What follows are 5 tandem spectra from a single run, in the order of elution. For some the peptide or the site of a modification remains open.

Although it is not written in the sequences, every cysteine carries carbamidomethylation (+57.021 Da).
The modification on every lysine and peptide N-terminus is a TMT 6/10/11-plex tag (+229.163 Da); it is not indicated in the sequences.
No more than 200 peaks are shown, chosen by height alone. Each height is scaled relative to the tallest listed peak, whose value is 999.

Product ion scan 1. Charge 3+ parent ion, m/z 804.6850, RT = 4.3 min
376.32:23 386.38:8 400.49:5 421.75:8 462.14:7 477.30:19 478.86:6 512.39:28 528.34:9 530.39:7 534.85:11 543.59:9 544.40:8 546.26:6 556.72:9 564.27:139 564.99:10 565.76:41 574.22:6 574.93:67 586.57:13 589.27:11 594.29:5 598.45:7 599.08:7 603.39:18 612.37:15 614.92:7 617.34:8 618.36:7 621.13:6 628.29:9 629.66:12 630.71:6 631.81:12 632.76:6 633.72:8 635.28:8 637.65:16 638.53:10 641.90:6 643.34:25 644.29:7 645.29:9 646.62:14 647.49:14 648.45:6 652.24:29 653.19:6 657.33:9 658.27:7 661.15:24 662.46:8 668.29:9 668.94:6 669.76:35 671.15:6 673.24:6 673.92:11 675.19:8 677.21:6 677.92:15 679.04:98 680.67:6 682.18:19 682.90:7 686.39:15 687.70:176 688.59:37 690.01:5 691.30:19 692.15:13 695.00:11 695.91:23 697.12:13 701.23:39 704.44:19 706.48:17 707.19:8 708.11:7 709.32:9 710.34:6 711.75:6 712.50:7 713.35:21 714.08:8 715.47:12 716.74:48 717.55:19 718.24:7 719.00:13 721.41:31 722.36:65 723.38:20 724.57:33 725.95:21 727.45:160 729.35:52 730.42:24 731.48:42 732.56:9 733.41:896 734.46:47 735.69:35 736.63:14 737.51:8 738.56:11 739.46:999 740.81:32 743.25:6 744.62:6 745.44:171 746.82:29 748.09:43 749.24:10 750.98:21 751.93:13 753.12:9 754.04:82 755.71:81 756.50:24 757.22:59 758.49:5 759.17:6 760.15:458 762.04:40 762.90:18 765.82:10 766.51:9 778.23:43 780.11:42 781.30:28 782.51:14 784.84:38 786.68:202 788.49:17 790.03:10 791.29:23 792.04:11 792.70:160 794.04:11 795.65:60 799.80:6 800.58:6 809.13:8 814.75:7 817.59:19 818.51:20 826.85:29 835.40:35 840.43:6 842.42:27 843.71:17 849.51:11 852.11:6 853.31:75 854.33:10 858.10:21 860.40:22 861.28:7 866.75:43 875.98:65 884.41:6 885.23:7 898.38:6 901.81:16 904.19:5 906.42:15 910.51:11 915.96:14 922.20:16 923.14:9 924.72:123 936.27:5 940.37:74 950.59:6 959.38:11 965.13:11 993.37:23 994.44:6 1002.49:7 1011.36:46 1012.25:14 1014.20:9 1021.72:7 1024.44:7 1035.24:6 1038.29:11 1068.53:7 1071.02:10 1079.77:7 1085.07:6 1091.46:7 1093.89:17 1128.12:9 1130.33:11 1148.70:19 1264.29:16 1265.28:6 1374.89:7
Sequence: RGSSSS(+79.97)S(+79.97)PEHSASSDSTK (prob. 50%) / RGS(+79.97)SSSS(+79.97)PEHSASSDSTK (prob. 20%) / RGSSS(+79.97)SS(+79.97)PEHSASSDSTK (prob. 10%) / RGSS(+79.97)SSS(+79.97)PEHSASSDSTK (prob. 10%)
Localization is not certain.
Peak assignments for the leading candidate: {"564.27": "y3", "652.24": "b10-H3PO4++", "687.70": "y11++", "695.91": "b11-H3PO4++", "701.23": "b10++", "722.36": "y12-H3PO4++", "731.48": "b12-H3PO4++", "780.11": "b12++", "835.40": "y6-H2O", "875.98": "b15-H3PO4++", "924.72": "b15++", "940.37": "b7-H3PO4", "993.37": "y8-H2O", "994.44": "y8-H2O isotope", "1011.36": "y8", "1012.25": "y8 isotope"}

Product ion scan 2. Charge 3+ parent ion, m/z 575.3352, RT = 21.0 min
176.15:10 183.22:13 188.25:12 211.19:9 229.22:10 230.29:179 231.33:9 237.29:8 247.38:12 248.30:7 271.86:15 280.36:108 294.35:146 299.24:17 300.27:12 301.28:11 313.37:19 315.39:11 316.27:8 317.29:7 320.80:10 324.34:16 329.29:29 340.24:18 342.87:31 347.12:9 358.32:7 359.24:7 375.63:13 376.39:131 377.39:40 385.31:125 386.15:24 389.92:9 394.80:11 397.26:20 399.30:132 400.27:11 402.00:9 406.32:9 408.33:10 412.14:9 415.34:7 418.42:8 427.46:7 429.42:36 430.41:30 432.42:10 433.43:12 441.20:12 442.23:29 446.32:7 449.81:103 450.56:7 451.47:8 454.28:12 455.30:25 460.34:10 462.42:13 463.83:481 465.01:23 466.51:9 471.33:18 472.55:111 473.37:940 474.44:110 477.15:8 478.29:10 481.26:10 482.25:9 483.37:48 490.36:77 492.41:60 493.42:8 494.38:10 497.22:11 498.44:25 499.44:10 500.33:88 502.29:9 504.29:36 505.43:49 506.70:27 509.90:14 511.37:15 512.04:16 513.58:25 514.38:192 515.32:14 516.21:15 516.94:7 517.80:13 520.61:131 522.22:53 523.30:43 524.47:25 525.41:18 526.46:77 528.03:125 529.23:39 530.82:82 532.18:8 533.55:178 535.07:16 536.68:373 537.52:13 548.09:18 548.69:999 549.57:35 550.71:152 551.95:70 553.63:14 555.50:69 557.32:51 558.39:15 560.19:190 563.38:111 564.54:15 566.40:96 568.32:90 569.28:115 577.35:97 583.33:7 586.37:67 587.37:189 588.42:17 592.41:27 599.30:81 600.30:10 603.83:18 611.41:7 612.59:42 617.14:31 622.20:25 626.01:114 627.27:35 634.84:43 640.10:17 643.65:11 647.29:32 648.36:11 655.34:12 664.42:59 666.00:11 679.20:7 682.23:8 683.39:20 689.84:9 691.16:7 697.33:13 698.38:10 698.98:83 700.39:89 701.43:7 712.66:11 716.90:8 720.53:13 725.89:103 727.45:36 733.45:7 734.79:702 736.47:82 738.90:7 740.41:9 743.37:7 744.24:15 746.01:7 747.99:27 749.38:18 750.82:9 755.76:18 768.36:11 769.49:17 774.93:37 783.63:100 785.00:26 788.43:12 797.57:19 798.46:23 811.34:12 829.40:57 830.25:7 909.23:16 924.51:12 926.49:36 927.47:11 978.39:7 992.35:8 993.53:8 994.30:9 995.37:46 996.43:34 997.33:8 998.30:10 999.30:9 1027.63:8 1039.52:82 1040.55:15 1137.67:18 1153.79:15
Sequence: KPIETGS(+79.97)PK (prob. 55%) / KPIET(+79.97)GSPK (prob. 45%)
Localization is not certain.
Peak assignments for the leading candidate: {"294.35": "b1++", "376.39": "y1", "377.39": "y1 isotope", "399.30": "b3++", "463.83": "b4++", "473.37": "y2", "474.44": "y2 isotope", "514.38": "b5++", "520.61": "y8-H3PO4++ or y7++", "569.28": "y8++", "577.35": "b7-H3PO4++", "587.37": "b1", "588.42": "b1 isotope", "599.30": "y4-H3PO4", "600.30": "y4-H3PO4 isotope", "626.01": "b8-H3PO4++", "700.39": "y5-H3PO4", "701.43": "y5-H3PO4 isotope", "798.46": "y5", "829.40": "y6-H3PO4", "830.25": "y6-H3PO4 isotope", "926.49": "b4"}

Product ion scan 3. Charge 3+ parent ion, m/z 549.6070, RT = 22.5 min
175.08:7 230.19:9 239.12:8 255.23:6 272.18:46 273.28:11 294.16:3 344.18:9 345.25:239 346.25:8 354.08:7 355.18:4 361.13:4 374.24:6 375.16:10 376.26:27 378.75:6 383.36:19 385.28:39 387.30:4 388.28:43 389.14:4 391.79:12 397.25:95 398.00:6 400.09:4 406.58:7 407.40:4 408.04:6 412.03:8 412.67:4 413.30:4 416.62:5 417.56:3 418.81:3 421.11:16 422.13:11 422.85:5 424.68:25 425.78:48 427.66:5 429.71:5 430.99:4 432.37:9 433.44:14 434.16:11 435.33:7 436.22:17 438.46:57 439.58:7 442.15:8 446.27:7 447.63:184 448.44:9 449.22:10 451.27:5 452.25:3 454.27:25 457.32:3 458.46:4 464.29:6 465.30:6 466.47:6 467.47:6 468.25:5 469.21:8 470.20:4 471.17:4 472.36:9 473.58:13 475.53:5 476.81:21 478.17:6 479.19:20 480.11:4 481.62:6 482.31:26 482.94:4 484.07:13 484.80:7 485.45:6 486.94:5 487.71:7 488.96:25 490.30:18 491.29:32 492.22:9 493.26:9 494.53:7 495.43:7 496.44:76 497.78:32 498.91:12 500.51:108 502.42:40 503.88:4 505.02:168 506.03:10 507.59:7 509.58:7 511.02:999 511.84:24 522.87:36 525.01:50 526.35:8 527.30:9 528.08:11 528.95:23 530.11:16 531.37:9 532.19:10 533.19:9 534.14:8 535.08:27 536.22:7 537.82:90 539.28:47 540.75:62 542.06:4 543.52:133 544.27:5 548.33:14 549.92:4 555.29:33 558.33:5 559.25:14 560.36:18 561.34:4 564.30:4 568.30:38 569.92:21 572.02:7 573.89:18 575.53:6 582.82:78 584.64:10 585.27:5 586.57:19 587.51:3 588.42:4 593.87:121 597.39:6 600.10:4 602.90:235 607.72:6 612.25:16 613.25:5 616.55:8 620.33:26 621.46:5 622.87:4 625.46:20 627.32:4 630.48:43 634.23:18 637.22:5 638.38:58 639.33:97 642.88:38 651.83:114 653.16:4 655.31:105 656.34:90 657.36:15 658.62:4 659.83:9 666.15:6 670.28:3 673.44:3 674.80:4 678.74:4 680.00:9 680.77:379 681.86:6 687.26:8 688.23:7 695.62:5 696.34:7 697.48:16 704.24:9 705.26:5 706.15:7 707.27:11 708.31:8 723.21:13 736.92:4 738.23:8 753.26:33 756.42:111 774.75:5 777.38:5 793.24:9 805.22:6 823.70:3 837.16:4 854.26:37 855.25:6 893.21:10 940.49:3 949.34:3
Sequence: DPLTHTSNS(+79.97)LPR (prob. 50%) / DPLTHTS(+79.97)NSLPR (prob. 45%)
Localization is not certain.
Peak assignments for the leading candidate: {"272.18": "y2", "345.25": "b1", "385.28": "y3", "397.25": "b5++", "447.63": "b6++ or y8-H3PO4++", "454.27": "y4-H3PO4", "491.29": "b7++", "496.44": "y8++", "497.78": "y9-H3PO4++", "537.82": "y9-H2O++", "543.52": "precursor-H2O+++", "555.29": "b3", "568.30": "y5-H3PO4", "582.82": "b9-H3PO4++", "602.90": "y11-H3PO4++", "638.38": "b4-H2O", "639.33": "b10-H3PO4++", "651.83": "y11++", "655.31": "y6-H3PO4", "753.26": "y6", "756.42": "y7-H3PO4", "854.26": "y7", "855.25": "y7 isotope"}

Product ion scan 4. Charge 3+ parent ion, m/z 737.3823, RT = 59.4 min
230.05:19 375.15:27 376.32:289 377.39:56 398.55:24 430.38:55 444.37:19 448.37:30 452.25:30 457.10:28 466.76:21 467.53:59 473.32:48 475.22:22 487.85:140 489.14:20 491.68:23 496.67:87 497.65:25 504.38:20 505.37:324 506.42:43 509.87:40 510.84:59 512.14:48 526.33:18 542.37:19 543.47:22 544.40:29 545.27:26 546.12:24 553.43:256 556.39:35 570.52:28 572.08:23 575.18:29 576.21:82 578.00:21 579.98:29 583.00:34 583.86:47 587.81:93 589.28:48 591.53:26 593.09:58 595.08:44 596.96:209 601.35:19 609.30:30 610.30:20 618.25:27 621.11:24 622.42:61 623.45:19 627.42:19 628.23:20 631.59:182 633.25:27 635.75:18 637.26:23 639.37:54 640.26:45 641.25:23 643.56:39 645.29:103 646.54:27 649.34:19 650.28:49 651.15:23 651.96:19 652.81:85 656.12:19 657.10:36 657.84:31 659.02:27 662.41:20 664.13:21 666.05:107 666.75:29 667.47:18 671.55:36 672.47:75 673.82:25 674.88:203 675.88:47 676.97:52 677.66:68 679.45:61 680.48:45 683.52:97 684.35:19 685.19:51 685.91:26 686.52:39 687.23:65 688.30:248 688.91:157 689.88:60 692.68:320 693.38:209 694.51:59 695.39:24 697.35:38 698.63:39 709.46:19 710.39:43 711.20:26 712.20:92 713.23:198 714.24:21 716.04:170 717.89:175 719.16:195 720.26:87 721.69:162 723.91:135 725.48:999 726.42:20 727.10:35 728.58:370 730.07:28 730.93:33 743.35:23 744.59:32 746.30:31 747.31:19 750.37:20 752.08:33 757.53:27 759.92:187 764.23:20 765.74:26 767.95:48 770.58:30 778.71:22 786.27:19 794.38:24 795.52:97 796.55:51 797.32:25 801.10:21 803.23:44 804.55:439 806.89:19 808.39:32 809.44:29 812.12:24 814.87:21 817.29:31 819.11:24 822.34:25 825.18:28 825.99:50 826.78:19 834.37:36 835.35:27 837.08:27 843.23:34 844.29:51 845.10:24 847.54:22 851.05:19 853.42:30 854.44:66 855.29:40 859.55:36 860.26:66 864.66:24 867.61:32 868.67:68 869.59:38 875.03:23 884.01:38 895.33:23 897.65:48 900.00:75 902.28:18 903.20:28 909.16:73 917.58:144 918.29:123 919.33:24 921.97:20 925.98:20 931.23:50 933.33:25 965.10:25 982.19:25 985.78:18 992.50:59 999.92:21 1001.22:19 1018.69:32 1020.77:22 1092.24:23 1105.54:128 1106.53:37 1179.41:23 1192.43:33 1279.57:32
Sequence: TVYLQSALSSS(+79.97)TSAEK (prob. 45%) / TVYLQSALSSST(+79.97)SAEK (prob. 20%) / TVYLQSALSSSTS(+79.97)AEK (prob. 20%) / TVYLQSALSS(+79.97)STSAEK (prob. 5%)
Localization is not certain.
Peak assignments for the leading candidate: {"376.32": "y1", "377.39": "y1 isotope", "430.38": "b2", "505.37": "y2", "506.42": "y2 isotope", "553.43": "y8++ or b8++", "576.21": "y3", "587.81": "b9-H2O++", "596.96": "b9++", "631.59": "b10-H2O++", "645.29": "y10++ or y4-H2O", "674.88": "b11-H3PO4++", "688.91": "y11++", "723.91": "b11++", "725.48": "b12-H3PO4++", "804.55": "b14-H3PO4++", "918.29": "b15++", "992.50": "b7", "1105.54": "y8 or b8"}

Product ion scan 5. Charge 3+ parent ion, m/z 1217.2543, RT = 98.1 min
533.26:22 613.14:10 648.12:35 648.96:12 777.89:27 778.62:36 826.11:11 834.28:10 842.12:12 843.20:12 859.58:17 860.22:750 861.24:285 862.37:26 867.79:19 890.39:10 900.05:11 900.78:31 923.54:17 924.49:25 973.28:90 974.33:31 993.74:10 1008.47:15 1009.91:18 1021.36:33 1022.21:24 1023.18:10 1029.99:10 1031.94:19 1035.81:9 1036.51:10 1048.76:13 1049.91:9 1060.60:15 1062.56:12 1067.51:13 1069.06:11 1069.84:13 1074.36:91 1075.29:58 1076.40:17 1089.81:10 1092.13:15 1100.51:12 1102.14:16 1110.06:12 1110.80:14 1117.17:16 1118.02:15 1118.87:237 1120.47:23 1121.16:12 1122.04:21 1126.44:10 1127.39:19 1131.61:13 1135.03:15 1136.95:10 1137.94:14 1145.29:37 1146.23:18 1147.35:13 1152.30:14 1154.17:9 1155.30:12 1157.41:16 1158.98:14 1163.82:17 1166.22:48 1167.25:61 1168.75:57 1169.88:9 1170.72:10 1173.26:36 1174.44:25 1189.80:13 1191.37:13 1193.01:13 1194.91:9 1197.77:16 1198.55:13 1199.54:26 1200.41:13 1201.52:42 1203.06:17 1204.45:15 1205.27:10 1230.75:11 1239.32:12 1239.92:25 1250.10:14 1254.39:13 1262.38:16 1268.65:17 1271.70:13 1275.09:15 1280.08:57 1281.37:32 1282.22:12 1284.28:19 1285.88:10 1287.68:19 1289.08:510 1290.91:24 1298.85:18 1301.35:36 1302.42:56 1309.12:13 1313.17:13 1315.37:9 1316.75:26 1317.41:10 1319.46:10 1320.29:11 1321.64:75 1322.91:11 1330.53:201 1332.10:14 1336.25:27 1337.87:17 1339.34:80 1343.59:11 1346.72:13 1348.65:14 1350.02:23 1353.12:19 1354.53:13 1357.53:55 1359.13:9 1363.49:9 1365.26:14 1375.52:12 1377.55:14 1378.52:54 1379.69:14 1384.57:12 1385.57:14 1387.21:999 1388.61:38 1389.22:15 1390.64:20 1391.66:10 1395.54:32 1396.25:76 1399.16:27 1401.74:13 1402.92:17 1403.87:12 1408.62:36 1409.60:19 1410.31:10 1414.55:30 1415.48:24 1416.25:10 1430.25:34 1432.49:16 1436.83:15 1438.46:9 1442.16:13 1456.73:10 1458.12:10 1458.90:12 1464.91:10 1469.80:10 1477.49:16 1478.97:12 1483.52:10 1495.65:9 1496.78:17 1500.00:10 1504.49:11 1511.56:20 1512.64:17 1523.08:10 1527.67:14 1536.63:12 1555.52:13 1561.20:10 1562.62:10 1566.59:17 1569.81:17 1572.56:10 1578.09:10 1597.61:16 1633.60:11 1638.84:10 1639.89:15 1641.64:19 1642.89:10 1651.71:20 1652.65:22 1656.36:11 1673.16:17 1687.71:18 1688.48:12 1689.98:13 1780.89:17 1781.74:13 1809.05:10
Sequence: INSS(+79.97)PNVNTTASGVEDLNIIQVTIPDDDNER (prob. 75%) / INS(+79.97)SPNVNTTASGVEDLNIIQVTIPDDDNER (prob. 20%)
Localization is not certain.
Peak assignments for the leading candidate: {"533.26": "y4", "648.12": "y5", "648.96": "y5 isotope", "860.22": "y7", "861.24": "y7 isotope", "973.28": "y8", "974.33": "y8 isotope", "1021.36": "b7", "1022.21": "b7 isotope", "1074.36": "y9", "1075.29": "y9 isotope", "1118.87": "b19++", "1289.08": "b22++", "1330.53": "b23-H2O++ or b23-NH3++", "1339.34": "b23++", "1408.62": "b11", "1409.60": "b11 isotope", "1414.55": "y12", "1415.48": "y12 isotope", "1651.71": "b14", "1652.65": "b14 isotope"}

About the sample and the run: organism=Homo sapiens. The study examines how short (3 h) amino acid withdrawal remodels the phosphoproteome of cytosolic and nuclear fractions of HEK293T cells. Fractionated samples from fed and starved cells were combined by TMT labelling, enriched for phosphopeptides and split into high-pH fractions. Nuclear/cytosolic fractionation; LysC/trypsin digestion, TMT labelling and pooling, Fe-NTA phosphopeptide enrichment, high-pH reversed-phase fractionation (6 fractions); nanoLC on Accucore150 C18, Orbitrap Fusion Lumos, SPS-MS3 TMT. The digest was prepared with trypsin. Run on Orbitrap Fusion Lumos, fragmented with CID. Fragment masses are of low resolution, good to about 0.5 m/z.